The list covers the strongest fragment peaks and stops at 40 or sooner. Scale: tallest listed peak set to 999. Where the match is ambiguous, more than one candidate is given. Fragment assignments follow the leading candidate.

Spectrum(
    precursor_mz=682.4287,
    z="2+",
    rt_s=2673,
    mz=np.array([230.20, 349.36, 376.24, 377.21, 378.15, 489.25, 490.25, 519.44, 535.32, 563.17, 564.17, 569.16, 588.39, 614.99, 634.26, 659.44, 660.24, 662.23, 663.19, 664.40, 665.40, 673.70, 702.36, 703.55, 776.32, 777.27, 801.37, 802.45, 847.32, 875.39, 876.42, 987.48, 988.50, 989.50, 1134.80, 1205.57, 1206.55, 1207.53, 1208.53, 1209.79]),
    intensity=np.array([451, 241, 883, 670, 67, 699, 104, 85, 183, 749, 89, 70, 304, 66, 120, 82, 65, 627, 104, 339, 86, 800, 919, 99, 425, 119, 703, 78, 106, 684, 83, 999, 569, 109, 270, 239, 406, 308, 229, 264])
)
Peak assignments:
376.24 y(1) +K(tmt)
489.25 y(2) +I
588.39 y(3) +V
702.36 y(4) +N
801.37 y(5) +V
987.48 y(6) +W
563.17 b(2) +(tmt)-FW
662.23 b(3) +V
776.32 b(4) +N
875.39 b(5) +V
535.32 a(2)
634.26 a(3)
673.70 prec-H2O++
490.25 y(2) isotope
564.17 b(2) isotope
663.19 b(3) isotope
703.55 y(4) isotope
777.27 b(4) isotope
802.45 y(5) isotope
876.42 b(5) isotope
Hits:
  (tmt)-FWVNVIK(tmt) - almost certain
PTMs: a TMT 6/10/11-plex tag on the N-terminus and a TMT 6/10/11-plex tag on K7
Molecular formula: C62[13C]8H108N12[15N]2O13
Error: -0.1 ppm
Intensity explained: 65%
Bond coverage: 6 of 6
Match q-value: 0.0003
Residues whose order the peaks leave open: none

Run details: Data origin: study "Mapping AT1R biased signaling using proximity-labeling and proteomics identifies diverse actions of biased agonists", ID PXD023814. Species sampled: Homo sapiens. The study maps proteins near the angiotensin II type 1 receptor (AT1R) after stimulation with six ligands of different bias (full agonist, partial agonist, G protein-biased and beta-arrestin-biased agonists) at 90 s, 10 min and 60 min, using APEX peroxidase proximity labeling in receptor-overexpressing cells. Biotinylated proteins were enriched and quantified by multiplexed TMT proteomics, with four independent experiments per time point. Experimental condition: material: cells (streptavidin-enriched proximity-labeled proteins); genotype: doxycycline-inducible AT1R-APEX overexpression; extract: biotin-streptavidin enrichment; method: TMT multiplexed labeling, Orbitrap. The proteins underwent trypsin digestion. Peptides were fragmented with CID. Low-resolution MS/MS; allow 0.5 m/z on fragment masses.